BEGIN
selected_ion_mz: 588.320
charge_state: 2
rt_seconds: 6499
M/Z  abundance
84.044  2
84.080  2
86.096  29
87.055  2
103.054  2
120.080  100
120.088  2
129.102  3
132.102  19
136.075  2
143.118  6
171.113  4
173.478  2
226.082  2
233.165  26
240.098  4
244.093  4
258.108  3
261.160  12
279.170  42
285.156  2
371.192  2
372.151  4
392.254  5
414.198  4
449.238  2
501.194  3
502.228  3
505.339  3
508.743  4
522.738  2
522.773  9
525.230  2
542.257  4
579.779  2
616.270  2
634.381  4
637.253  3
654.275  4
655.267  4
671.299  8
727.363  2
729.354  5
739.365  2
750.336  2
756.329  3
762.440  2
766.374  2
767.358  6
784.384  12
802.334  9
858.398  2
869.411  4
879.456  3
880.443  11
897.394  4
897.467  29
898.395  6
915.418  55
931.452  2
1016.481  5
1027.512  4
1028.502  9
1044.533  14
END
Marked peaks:
ion	m/z
y1 +L	132.102
y2 +F	279.170
y3 +L	392.254
y4 +L	505.339
y5 +E	634.381
y6 +Q	762.440
b2 +GL	171.113
b3 +N	285.156
b4 +E	414.198
b5 +Q	542.257
b6 +E	671.299
b7 +L	784.384
b8 +L	897.467
b9 +F	1044.533
y2-H2O	261.160
b5-NH3	525.230
b6-NH3	654.275
b7-H2O	766.374
b7-NH3	767.358
b8-H2O	879.456
b8-NH3	880.443
b9-NH3	1027.512
a2	143.118
NE-H2O internal	226.082
EQ-H2O internal	240.098
NE internal	244.093
EQ internal	258.108
QEL internal	371.192
NEQ internal	372.151
NEQE internal	501.194
immonium E-H2O	84.044
immonium L/I	86.096
immonium N	87.055
immonium F	120.080
Leading candidate: GLNEQELLFL, secure
Chemical formula: C54H86N12O17
Calculated monoisotopic mass: 1174.6234 Da
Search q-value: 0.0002
From protein: ADP-dependent glucokinase (ADPGK, Q9BRR6)
Taxon: Homo sapiens
Neutral mass: 1174.625 Da
Stretches of unproven order: G1-L2

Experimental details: In terms of species, the sample is from Homo sapiens. The sample: run type: fraction series; strain: SK-N-MC expressing HLA-A*02:01; material: cells; health: Ewing sarcoma; treatment: interferon gamma; dose: 100 IU/mL; time: 24 h; extract: HLA class I peptides (bb7.2 immunoprecipitation); fraction: 9. Enzyme field: none; sample not digested. The fragmentation method was HCD, and the measurements were made on Orbitrap Fusion.